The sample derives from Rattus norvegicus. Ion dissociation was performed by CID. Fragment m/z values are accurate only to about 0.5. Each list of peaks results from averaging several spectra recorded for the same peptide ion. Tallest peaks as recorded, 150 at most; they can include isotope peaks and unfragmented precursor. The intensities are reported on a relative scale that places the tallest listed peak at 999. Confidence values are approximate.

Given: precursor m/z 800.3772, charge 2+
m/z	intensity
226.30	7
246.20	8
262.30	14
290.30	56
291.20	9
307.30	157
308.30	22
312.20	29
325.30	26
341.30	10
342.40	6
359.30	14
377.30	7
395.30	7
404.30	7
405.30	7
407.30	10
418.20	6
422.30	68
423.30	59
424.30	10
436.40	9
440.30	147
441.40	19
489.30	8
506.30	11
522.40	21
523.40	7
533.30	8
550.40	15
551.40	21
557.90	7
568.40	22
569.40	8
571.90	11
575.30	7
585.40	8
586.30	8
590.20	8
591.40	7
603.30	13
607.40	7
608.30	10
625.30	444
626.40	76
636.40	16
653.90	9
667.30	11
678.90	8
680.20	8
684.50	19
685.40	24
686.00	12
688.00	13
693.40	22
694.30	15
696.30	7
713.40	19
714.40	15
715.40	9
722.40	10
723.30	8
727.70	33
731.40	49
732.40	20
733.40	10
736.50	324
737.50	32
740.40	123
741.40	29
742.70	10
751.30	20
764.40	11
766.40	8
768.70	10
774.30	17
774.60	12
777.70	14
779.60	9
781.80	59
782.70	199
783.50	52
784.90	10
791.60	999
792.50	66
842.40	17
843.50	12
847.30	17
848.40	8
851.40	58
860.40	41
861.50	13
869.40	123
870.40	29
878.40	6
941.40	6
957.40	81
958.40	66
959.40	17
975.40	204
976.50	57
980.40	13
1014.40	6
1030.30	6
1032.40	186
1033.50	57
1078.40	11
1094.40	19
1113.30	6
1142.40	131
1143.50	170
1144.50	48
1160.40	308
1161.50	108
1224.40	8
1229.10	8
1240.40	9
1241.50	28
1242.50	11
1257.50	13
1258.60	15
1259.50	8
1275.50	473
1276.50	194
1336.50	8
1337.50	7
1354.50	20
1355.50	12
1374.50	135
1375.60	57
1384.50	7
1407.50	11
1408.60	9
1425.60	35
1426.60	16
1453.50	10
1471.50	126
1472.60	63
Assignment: KPVDQYEDCYLAR (confident, 99%)
Mods: none
Molecular formula: C70H106N18O23S
Calculated mass: 1598.7399 Da
Share of listed intensity explained: 78%
From protein: Serotransferrin (Tf, P12346)
Organism: Rattus norvegicus
Explained peaks: 307.30 [b3-H2O], 325.30 [b3], 422.30 [b4-H2O], 440.30 [b4], 441.40 [b4 isotope], 522.40 [y4], 523.40 [y4 isotope], 551.40 [b5-NH3], 568.40 [b5], 569.40 [b5 isotope], 625.30 [y5], 626.40 [y5 isotope], 731.40 [b6], 732.40 [b6 isotope], 736.50 [y12++], 740.40 [y6], 741.40 [y6 isotope], 791.60 [precursor-H2O++], 851.40 [y7-H2O], 860.40 [b7], 861.50 [b7 isotope], 869.40 [y7], 870.40 [y7 isotope], 957.40 [b8-H2O], 975.40 [b8], 976.50 [b8 isotope], 1032.40 [y8], 1033.50 [y8 isotope], 1142.40 [y9-H2O], 1143.50 [y9-NH3], 1144.50 [y9-NH3 isotope], 1160.40 [y9], 1161.50 [y9 isotope], 1241.50 [b10], 1242.50 [b10 isotope], 1275.50 [y10], 1276.50 [y10 isotope], 1354.50 [b11], 1355.50 [b11 isotope], 1374.50 [y11], 1375.60 [y11 isotope], 1425.60 [b12], 1426.60 [b12 isotope], 1471.50 [y12], 1472.60 [y12 isotope]